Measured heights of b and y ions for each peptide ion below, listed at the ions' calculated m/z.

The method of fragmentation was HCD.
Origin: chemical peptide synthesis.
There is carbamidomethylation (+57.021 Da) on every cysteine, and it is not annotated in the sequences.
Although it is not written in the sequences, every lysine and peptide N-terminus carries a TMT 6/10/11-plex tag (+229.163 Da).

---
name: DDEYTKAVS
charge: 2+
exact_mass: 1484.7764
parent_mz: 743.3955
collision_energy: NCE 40
ions:
  345.197: 0.46  # b1
  460.224: 1.00  # b2
  589.267: 0.63  # b3
  605.821: 0.70  # b6^2
  633.413: 0.17  # y4
  641.340: 0.70  # b7^2
  690.874: 0.26  # b8^2
  734.461: 0.11  # y5
  752.330: 0.37  # b4
  853.378: 0.23  # b5
  897.524: 0.11  # y6
  1026.567: 0.12  # y7
  1141.594: 0.06  # y8

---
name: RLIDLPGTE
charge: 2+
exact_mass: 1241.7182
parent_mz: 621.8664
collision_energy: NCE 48
ions:
  148.060: 0.19  # y1
  249.108: 0.10  # y2
  306.130: 0.02  # y3
  364.237: 1.00  # b4^2
  386.271: 0.17  # b1
  403.182: 0.05  # y4
  420.779: 0.03  # b5^2
  469.305: 0.03  # b6^2
  497.816: 0.02  # b7^2
  499.355: 0.06  # b2
  612.439: 0.07  # b3
  727.466: 0.42  # b4
  840.550: 0.03  # b5

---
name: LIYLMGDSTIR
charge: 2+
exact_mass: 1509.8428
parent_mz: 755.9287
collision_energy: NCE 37
ions:
  175.119: 0.54  # y1
  288.203: 0.07  # y2
  343.254: 0.87  # b1
  389.251: 0.03  # y3
  456.338: 0.56  # b2
  476.283: 1.00  # y4
  591.310: 0.02  # y5
  619.402: 0.41  # b3
  648.331: 0.12  # y6
  732.486: 0.43  # b4
  779.372: 0.18  # y7
  863.526: 0.19  # b5
  892.456: 0.18  # y8
  920.548: 0.06  # b6
  1035.575: 0.38  # b7
  1055.519: 0.46  # y9
  1122.607: 0.08  # b8
  1168.603: 0.51  # y10
  1223.654: 0.08  # b9
  1336.738: 0.09  # b10

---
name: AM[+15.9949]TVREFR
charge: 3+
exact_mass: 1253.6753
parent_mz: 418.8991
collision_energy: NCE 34
ions:
  175.119: 0.37  # y1
  226.119: 0.01  # y3^2
  301.207: 0.25  # b1
  304.169: 0.04  # y4^2
  322.187: 1.00  # y2
  353.703: 0.70  # y5^2
  402.734: 0.07  # b5^2
  404.227: 0.21  # y6^2
  448.243: 0.13  # b2
  451.230: 0.38  # y3
  467.255: 0.22  # b6^2
  540.789: 0.04  # b7^2
  549.290: 0.33  # b3
  648.359: 0.02  # b4

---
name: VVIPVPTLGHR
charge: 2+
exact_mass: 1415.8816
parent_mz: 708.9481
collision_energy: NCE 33
ions:
  175.119: 0.23  # y1
  312.178: 0.03  # y2
  329.239: 0.52  # b1
  369.199: 0.02  # y3
  428.307: 0.66  # b2
  541.391: 0.73  # b3
  638.444: 0.05  # b4
  680.384: 0.11  # y6
  737.512: 0.15  # b5
  876.505: 1.00  # y8
  935.613: 0.03  # b7
  989.589: 0.24  # y9
  1088.657: 0.39  # y10
  1105.718: 0.03  # b9
  1242.777: 0.06  # b10

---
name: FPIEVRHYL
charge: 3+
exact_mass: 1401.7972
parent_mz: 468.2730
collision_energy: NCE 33
ions:
  132.102: 0.06  # y1
  295.165: 0.15  # y2
  344.200: 0.14  # y5^2
  377.239: 0.97  # b1
  408.722: 0.01  # y6^2
  432.224: 0.04  # y3
  474.291: 0.06  # b2
  486.297: 0.81  # b6^2
  513.790: 0.07  # y8^2
  554.827: 1.00  # b7^2
  587.375: 0.18  # b3
  588.325: 0.09  # y4
  636.359: 0.19  # b8^2
  687.394: 0.18  # y5
  716.418: 0.21  # b4
  815.486: 0.03  # b5
  816.436: 0.29  # y6
  929.520: 0.04  # y7
  971.588: 0.04  # b6
  1026.573: 0.02  # y8

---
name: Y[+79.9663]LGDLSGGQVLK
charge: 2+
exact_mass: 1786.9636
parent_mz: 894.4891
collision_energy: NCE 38
ions:
  376.276: 1.00  # y1
  473.200: 0.64  # b1
  489.360: 0.57  # y2
  586.284: 0.19  # b2
  588.428: 0.23  # y3
  643.305: 0.11  # b3
  716.487: 0.05  # y4
  758.332: 0.87  # b4
  773.508: 0.11  # y5
  830.530: 0.22  # y6
  871.416: 0.18  # b5
  917.562: 0.24  # y7
  958.448: 0.05  # b6
  1015.470: 0.04  # b7
  1030.646: 0.26  # y8
  1072.491: 0.08  # b8
  1145.673: 0.05  # y9
  1200.550: 0.14  # b9
  1202.694: 0.14  # y10
  1299.618: 0.09  # b10
  1315.778: 0.10  # y11
  1412.702: 0.07  # b11

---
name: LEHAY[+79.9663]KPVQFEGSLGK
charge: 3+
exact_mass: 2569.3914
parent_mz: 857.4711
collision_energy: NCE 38
ions:
  343.254: 0.72  # b1
  376.276: 0.66  # y1
  433.297: 0.85  # y2
  472.297: 1.00  # b2
  546.381: 0.31  # y3
  609.356: 0.51  # b3
  633.413: 0.22  # y4
  640.844: 0.64  # b6^2
  645.866: 0.04  # y10^2
  680.393: 0.38  # b4
  689.370: 0.07  # b7^2
  690.435: 0.85  # y5
  738.904: 0.34  # b8^2
  802.934: 0.36  # b9^2
  819.477: 0.46  # y6
  824.495: 0.19  # y11^2
  876.468: 0.08  # b10^2
  923.423: 0.14  # b5
  940.989: 0.13  # b11^2
  946.010: 0.11  # y12^2
  966.546: 0.49  # y7
  969.500: 0.05  # b12^2
  981.529: 0.17  # y13^2
  1050.058: 0.14  # y14^2
  1094.604: 0.36  # y8
  1114.579: 0.04  # y15^2
  1193.673: 0.08  # y9
  1280.680: 0.04  # b6
  1290.725: 0.58  # y10

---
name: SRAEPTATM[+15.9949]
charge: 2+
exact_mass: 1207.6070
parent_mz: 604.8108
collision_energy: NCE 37
ions:
  166.053: 0.61  # y1
  267.101: 0.50  # y2
  317.202: 0.05  # b1
  337.195: 0.67  # b4^2
  338.138: 0.05  # y3
  385.722: 0.15  # b5^2
  436.245: 0.48  # b6^2
  471.764: 0.85  # b7^2
  473.303: 0.08  # b2
  522.288: 1.00  # b8^2
  536.238: 0.14  # y5
  544.340: 0.07  # b3
  673.383: 0.57  # b4
  871.484: 0.31  # b6
  942.521: 0.54  # b7
  1043.568: 0.17  # b8

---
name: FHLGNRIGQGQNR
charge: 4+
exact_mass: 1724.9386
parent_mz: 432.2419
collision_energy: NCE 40
ions:
  175.119: 0.39  # y1
  257.652: 0.11  # b2^2
  289.162: 0.08  # y2
  314.194: 0.03  # b3^2
  342.705: 0.03  # b4^2
  377.239: 1.00  # b1
  399.727: 0.01  # b5^2
  417.220: 0.03  # y3
  464.757: 0.03  # y8^2
  474.242: 0.17  # y4
  477.777: 0.02  # b6^2
  514.298: 0.51  # b2
  521.779: 0.04  # y9^2
  550.289: 0.44  # y10^2
  562.830: 0.03  # b8^2
  602.300: 0.05  # y5
  606.831: 0.17  # y11^2
  626.859: 0.01  # b9^2
  655.370: 0.03  # b10^2
  659.322: 0.35  # y6
  675.361: 0.01  # y12^2
  772.406: 0.19  # y7
  798.446: 0.02  # b5

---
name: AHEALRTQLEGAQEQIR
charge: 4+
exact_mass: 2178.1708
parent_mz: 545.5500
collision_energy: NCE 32
ions:
  175.119: 0.20  # y1
  219.637: 0.11  # b2^2
  284.158: 0.19  # b3^2
  288.203: 0.13  # y2
  301.207: 0.08  # b1
  319.677: 0.13  # b4^2
  337.185: 0.07  # y5^2
  372.704: 0.03  # y6^2
  379.551: 0.41  # b8^3
  401.214: 0.02  # y7^2
  416.262: 0.29  # y3
  417.245: 0.21  # b9^3
  438.266: 0.20  # b2
  454.269: 0.05  # b6^2
  460.260: 0.27  # b10^3
  479.267: 0.36  # b11^3
  502.946: 0.05  # b12^3
  504.793: 0.04  # b7^2
  545.304: 0.84  # y4
  567.309: 0.03  # b3
  568.822: 0.90  # b8^2
  588.646: 0.01  # b14^3
  625.364: 0.54  # b9^2
  638.346: 0.03  # b4
  673.363: 0.45  # y5
  689.886: 0.49  # b10^2
  714.881: 0.02  # y12^2
  718.396: 1.00  # b11^2
  744.400: 0.09  # y6
  753.915: 0.49  # b12^2
  771.423: 0.07  # y13^2
  801.421: 0.35  # y7
  806.942: 0.11  # y14^2
  817.944: 0.09  # b13^2
  871.463: 0.06  # y15^2
  882.466: 0.03  # b14^2
  930.464: 0.06  # y8

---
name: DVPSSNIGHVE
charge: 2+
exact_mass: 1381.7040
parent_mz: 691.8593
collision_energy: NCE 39
ions:
  148.060: 0.05  # y1
  247.129: 0.08  # y2
  345.197: 0.71  # b1
  384.188: 0.24  # y3
  441.209: 0.13  # y4
  444.266: 0.96  # b2
  541.318: 0.05  # b3
  554.293: 0.03  # y5
  568.799: 0.20  # b9^2
  618.333: 0.04  # b10^2
  628.350: 0.19  # b4
  715.382: 0.23  # b5
  829.425: 1.00  # b6
  939.453: 0.02  # y9
  942.509: 0.31  # b7
  999.531: 0.90  # b8

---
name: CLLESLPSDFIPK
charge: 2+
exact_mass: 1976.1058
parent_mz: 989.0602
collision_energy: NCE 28
ions:
  376.276: 0.04  # y1
  390.201: 0.06  # b1
  473.328: 1.00  # y2
  503.285: 0.08  # b2
  586.413: 0.07  # y3
  616.369: 0.10  # b3
  733.481: 0.23  # y4
  745.412: 0.16  # b4
  832.444: 0.14  # b5
  848.508: 0.01  # y5
  935.540: 0.01  # y6
  945.528: 0.51  # b6
  1032.593: 0.40  # y7
  1145.677: 0.03  # y8
  1232.709: 0.06  # y9
  1244.639: 0.12  # b9
  1361.751: 0.03  # y10
  1391.708: 0.04  # b10
  1474.835: 0.01  # y11
  1504.792: 0.14  # b11

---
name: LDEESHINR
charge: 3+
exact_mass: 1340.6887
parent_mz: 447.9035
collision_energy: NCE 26
ions:
  175.119: 0.14  # y1
  270.156: 0.66  # y4^2
  289.162: 0.38  # y2
  313.672: 0.88  # y5^2
  343.254: 0.05  # b1
  378.193: 0.11  # y6^2
  402.246: 1.00  # y3
  442.715: 0.24  # y7^2
  458.281: 0.57  # b2
  470.732: 0.38  # b6^2
  500.228: 0.05  # y8^2
  527.274: 0.07  # b7^2
  539.305: 0.40  # y4
  584.296: 0.09  # b8^2
  587.324: 0.58  # b3
  626.337: 0.30  # y5
  716.366: 0.71  # b4
  755.379: 0.04  # y6
  803.398: 0.55  # b5
  884.422: 0.01  # y7
  940.457: 0.03  # b6
  999.449: 0.04  # y8